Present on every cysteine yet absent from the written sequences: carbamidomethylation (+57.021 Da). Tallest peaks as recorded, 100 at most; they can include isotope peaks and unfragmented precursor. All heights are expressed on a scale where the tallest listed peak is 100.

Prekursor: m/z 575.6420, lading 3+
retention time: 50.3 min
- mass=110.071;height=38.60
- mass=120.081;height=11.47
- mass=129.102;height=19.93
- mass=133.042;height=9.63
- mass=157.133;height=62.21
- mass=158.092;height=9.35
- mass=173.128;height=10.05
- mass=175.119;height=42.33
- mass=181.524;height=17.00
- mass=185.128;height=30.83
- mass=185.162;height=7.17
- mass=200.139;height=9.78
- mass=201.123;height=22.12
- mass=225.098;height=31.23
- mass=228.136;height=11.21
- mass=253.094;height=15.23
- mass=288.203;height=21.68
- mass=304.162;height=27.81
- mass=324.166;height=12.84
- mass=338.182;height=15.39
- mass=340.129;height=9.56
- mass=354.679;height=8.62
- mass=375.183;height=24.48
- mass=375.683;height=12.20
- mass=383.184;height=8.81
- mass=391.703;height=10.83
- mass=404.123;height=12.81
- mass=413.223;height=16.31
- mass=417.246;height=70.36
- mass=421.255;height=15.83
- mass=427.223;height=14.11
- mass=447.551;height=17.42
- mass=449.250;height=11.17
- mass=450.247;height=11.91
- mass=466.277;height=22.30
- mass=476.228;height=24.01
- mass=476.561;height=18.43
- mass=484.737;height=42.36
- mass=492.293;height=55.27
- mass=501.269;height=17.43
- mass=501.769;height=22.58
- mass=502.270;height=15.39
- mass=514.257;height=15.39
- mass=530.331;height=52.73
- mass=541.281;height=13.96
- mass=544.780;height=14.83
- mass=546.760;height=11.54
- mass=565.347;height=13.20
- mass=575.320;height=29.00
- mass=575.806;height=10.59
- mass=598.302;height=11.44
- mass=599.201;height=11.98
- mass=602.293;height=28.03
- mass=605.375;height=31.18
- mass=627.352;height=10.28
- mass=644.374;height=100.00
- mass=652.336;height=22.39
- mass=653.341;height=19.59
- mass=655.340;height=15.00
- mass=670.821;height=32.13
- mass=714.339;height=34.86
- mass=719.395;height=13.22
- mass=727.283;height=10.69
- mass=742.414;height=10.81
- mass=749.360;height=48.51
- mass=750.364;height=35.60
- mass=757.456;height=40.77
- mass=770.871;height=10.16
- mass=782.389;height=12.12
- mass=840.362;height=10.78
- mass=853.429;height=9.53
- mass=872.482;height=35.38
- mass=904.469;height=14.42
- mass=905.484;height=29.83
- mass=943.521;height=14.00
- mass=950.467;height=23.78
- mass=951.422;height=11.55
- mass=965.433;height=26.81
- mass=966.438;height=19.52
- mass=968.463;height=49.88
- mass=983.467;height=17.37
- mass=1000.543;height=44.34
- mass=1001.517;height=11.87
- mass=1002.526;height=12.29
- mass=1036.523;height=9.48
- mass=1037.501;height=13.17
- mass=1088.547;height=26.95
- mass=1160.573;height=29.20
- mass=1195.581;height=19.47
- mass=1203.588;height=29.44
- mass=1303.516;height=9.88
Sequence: KLSHVCGADLNILER [0.99]
Mods: only the fixed ones
Formula: C73H125N23O23S
Cleavages seen: 11 of 14
Source protein: Domain K-type RNA binding proteins family protein (TGME49_235930, A0A125YQ54)
Precursor neutral mass: 1723.904 Da
Order not shown by the fragments: K1-H4
Fragment matches: immonium H at 110.07; immonium C(cam) at 133.04; y1-NH3 at 158.09; int LS-CO at 173.13; y1 at 175.12; int LN-CO at 200.14; int LS at 201.12; int SH at 225.10; int LN at 228.14; y2 at 304.16; int SHV at 324.17; int LSH at 338.18; b6-NH3(2+) at 354.68; b7-NH3(2+) at 383.18; b7(2+) at 391.70; int CGAD at 404.12; y3 at 417.25; b8(2+) at 427.22; b4-NH3 at 449.25; b4 at 466.28; b9-NH3(2+) at 476.23; b9(2+) at 484.74; y4 at 530.33; b10(2+) at 541.28; b5 at 565.35; b11(2+) at 598.30; y5-NH3 at 627.35; y5 at 644.37; y6 at 757.46; b7 at 782.39; b8 at 853.43; y7 at 872.48; y8 at 943.52; b9 at 968.46; y9 at 1000.54; y10 at 1160.57; b11 at 1195.58

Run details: The sample under study is from Toxoplasma gondii ME49. The study asks how formin 1 (FRM1) in Toxoplasma gondii is positioned at the parasite apex and regulated during the switch from intracellular replication to motility. Proteins bound to beads, likely co-purifying with FRM1, were identified by mass spectrometry; this revealed a complex with a protein methyltransferase. Recorded for this sample: strain: ME49; extract: in-gel tryptic digest. Enzymatic digestion was performed using trypsin. The experiment used Orbitrap Eclipse as its mass spectrometer.